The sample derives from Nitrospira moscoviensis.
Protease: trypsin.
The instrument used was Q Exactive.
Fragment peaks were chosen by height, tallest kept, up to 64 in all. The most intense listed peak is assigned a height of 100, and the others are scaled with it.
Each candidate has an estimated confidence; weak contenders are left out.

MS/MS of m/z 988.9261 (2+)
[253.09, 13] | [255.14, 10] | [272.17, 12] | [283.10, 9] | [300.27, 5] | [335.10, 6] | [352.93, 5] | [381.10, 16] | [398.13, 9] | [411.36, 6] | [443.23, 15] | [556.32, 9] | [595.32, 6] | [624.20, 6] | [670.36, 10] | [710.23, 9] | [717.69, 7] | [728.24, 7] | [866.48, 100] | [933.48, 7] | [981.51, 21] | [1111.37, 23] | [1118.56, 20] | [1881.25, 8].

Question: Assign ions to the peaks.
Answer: 272.17 -> y2 +PR; 443.23 -> y4 +GN; 556.32 -> y5 +I; 670.36 -> y6 +N; 866.48 -> y8 +PV; 981.51 -> y9 +D; 1118.56 -> y10 +H; 283.10 -> b3 +[Gln->pyro-Glu]-QNG; 398.13 -> b4 +D; 728.24 -> b7 +QDS; 1111.37 -> b10 +MHD; 255.14 -> y2-NH3; 381.10 -> b4-NH3; 710.23 -> b7-H2O; 253.09 -> HD internal; 595.32 -> PVNIGN internal

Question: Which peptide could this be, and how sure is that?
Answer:
#1 [Gln->pyro-Glu]-QNGDQDSMHDPVNIGNPR, firm

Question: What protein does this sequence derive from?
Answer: UDP-glucuronate decarboxylase (Uxs, A0A0K2GFL2), residues 248 to 265.

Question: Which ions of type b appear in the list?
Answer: b3, b4, b7 and b10.